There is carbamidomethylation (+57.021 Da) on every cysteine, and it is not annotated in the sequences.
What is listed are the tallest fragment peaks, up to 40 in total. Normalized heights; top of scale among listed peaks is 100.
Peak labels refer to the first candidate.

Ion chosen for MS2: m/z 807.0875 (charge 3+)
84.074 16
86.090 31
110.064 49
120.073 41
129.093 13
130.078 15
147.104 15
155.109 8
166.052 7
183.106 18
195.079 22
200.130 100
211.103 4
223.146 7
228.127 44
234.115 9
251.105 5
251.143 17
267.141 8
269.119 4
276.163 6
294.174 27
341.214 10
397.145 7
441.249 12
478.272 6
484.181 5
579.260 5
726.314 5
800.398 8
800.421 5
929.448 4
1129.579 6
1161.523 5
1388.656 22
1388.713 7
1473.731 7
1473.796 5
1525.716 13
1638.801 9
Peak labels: 441.249 y3 +FFK, 341.214 b3 +NII, 478.272 b4 +H, 1638.801 b15
Putative peptide: NIIHGSDSLESAEREINIFFK
Estimated probability: 60%
Runners-up: other 40%

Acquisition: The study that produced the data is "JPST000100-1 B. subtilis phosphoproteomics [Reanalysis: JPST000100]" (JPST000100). The sample was obtained from Bacillus subtilis. Recorded for this sample: extract: phosphopeptide enrichment. Protease: trypsin. The instrument was TripleTOF 5600.